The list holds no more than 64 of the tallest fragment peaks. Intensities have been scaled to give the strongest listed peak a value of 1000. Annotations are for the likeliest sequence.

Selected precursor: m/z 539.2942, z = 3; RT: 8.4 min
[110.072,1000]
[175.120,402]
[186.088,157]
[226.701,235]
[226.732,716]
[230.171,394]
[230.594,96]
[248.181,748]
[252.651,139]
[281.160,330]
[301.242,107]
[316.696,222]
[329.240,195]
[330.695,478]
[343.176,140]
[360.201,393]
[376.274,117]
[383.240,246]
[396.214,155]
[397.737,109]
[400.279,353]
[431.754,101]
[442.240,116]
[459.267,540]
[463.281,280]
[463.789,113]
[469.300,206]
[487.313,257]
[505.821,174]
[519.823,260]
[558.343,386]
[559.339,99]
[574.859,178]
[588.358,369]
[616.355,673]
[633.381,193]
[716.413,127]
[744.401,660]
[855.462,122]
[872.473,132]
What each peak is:
175.12 → y1
230.17 → intact tag
301.24 → a1
329.24 → b1
343.18 → y3-NH3
360.20 → y3
400.28 → b2
442.24 → y4-NH3
459.27 → y4
469.30 → b3-H2O
487.31 → b3
558.34 → y5
559.34 → y5 isotope
588.36 → a4
616.36 → b4
872.47 → b6
Ranking:
1. [+229.1629]-VASEQQGEVVGQR, 0.99
Mods: a TMT 6/10/11-plex tag on the N-terminus; Matched intensity: 41%; Bond coverage: 9 of 12; Order not fixed by the main ion series: G7-E8, G11-Q12

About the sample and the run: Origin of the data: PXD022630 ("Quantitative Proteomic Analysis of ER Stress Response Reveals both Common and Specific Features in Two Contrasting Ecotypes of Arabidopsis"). Material from Arabidopsis thaliana was analysed. Conditions of this sample: material: whole seedlings. The protease here was trypsin. Acquisition details: instrument Q Exactive, fragmentation HCD.